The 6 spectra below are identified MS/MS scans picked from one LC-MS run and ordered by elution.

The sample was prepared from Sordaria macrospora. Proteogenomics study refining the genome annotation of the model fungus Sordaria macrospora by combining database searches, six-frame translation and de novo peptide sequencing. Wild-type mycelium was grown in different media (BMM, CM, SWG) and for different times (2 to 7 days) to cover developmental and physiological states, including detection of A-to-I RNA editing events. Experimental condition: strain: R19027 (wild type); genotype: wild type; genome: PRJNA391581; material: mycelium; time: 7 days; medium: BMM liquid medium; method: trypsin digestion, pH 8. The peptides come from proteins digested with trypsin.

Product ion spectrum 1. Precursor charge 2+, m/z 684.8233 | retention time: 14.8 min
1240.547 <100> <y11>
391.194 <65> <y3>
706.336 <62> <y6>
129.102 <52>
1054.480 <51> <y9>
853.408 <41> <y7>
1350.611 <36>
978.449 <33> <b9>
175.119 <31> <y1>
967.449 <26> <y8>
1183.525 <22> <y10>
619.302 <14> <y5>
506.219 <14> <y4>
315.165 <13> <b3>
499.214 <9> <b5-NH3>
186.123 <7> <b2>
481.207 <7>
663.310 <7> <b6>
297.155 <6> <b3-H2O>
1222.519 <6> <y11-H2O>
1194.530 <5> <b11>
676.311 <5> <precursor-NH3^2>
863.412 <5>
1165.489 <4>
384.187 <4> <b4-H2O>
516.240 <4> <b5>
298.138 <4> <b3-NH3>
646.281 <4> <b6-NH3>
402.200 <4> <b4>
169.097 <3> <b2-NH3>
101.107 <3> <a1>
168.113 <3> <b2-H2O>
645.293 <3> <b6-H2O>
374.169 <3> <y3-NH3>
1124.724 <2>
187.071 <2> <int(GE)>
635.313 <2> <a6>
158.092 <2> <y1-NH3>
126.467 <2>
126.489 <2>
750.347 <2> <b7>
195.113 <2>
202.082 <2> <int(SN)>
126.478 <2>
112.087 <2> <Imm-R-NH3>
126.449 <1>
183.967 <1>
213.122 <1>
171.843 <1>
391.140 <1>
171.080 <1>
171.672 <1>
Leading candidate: KGESNFSLDSER [very high]
Modifications: none
Theoretical neutral mass: 1367.6317 Da
Error: +0.2 ppm
Neutral mass: 1367.632 Da

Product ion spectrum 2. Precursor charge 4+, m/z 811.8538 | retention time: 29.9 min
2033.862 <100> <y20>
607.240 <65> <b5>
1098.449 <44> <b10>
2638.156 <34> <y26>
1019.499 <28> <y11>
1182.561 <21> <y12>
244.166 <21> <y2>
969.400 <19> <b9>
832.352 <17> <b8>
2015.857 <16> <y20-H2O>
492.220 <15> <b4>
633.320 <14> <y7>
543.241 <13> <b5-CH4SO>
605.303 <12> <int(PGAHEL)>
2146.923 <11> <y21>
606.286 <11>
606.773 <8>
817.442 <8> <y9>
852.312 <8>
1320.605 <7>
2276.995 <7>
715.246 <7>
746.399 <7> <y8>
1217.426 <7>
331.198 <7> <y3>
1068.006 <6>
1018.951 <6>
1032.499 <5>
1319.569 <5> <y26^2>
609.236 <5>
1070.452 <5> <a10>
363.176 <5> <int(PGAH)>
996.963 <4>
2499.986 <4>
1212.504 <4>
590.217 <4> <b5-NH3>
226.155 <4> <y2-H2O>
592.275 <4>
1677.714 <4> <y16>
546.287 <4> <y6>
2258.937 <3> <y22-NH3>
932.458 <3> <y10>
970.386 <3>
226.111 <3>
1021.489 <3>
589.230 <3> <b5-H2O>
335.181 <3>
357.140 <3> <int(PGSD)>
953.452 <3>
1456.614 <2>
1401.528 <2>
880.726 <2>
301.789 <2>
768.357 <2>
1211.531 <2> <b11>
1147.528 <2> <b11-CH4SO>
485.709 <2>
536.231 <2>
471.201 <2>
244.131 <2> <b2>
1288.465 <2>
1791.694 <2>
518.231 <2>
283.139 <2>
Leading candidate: KDTM(+15.99)DPGAHELPGSDNEDHYSDAISGSASPK [very high]
Modifications: oxidation on M4
Theoretical neutral mass: 3243.3898 Da
Error: -1.2 ppm
Neutral mass: 3243.386 Da

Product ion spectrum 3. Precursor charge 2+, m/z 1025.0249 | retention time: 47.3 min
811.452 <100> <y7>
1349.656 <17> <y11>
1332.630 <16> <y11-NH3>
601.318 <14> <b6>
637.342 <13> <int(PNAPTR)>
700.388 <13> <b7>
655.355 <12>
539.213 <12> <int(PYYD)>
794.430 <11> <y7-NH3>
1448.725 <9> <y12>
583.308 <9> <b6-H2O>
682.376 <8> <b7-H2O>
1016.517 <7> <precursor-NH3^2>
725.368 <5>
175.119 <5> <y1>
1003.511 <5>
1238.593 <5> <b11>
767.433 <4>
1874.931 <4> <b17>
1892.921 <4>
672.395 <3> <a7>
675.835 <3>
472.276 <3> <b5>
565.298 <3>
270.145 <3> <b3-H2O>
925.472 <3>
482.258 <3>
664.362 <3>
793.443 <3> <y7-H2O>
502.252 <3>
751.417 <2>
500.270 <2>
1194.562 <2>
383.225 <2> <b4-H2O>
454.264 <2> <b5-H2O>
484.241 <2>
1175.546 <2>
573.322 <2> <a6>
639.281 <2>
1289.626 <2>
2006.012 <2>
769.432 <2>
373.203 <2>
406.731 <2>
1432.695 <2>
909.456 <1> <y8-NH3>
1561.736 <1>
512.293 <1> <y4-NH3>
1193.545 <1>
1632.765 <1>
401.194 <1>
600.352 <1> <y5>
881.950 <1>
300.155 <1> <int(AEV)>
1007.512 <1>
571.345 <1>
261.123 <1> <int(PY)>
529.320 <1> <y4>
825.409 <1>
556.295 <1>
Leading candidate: VTSLAEVPYYDPNAPTRR [high]
Modifications: none
Theoretical neutral mass: 2048.0327 Da
Error: +1.2 ppm
Neutral mass: 2048.035 Da

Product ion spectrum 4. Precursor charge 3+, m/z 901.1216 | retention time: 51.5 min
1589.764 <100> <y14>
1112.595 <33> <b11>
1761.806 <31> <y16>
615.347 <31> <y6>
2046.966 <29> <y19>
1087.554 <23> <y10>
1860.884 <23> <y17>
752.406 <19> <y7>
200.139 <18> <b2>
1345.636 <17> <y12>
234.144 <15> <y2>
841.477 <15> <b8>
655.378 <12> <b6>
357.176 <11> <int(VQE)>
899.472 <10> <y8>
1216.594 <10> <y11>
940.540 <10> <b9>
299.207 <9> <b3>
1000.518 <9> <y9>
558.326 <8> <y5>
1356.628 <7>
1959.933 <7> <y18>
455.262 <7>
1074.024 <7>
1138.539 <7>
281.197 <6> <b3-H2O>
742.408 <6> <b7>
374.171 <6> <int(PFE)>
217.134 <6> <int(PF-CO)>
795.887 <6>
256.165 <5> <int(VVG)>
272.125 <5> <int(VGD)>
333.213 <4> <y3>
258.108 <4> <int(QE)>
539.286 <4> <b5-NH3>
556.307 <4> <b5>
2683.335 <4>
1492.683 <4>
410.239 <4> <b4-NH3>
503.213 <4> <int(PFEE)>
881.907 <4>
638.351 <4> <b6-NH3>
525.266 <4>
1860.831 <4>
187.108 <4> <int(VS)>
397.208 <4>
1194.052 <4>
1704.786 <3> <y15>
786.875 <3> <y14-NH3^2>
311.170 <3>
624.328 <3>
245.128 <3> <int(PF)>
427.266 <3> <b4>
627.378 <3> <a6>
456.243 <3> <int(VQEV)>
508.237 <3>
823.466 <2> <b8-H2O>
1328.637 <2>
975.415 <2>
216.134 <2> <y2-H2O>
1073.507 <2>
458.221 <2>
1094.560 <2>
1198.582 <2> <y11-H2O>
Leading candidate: AKVQEVSVVGDPFEESTFHGPQVSK [very high]
Modifications: none
Theoretical neutral mass: 2700.3395 Da
Error: +1.3 ppm
Neutral mass: 2700.343 Da

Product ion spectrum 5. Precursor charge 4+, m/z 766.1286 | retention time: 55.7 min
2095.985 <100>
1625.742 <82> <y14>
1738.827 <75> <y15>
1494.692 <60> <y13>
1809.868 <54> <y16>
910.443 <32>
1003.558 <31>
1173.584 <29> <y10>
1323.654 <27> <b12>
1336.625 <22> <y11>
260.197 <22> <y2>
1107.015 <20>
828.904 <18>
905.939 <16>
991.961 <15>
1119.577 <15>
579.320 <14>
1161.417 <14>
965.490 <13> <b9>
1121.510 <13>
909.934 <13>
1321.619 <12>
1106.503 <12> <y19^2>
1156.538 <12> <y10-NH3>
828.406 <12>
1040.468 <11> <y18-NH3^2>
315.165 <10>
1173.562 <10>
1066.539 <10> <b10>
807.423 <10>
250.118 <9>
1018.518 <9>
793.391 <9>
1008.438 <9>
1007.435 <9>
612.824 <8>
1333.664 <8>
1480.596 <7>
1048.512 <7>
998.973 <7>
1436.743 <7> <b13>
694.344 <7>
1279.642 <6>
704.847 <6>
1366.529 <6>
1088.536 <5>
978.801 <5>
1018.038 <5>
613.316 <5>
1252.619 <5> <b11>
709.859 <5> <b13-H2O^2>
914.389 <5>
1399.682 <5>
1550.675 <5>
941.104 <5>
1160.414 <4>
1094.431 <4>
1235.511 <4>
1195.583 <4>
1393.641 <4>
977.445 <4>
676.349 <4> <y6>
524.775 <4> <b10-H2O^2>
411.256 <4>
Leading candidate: KIVDGHTVDTWALMSAYPERDETGELK [high]
Modifications: none
Theoretical neutral mass: 3060.4863 Da
Error: -0.3 ppm
Neutral mass: 3060.485 Da

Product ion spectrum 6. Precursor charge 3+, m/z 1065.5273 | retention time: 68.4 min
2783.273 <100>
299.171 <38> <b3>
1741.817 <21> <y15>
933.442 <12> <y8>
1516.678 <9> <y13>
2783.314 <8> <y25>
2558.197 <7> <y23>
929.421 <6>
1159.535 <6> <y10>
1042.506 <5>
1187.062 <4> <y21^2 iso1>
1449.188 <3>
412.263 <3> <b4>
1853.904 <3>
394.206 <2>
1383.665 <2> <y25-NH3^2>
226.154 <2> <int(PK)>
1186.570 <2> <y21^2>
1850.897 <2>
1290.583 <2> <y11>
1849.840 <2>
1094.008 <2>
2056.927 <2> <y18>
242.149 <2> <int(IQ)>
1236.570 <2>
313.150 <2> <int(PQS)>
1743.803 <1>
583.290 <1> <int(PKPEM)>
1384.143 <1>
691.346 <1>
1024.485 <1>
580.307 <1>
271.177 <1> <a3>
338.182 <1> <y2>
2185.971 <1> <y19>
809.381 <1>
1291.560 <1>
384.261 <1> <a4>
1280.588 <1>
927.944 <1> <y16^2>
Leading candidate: GIQIPQSVSVESDIPKPEMPEPGPSQEYR [high]
Modifications: none
Theoretical neutral mass: 3193.5601 Da
Error: -0.0 ppm
Neutral mass: 3193.560 Da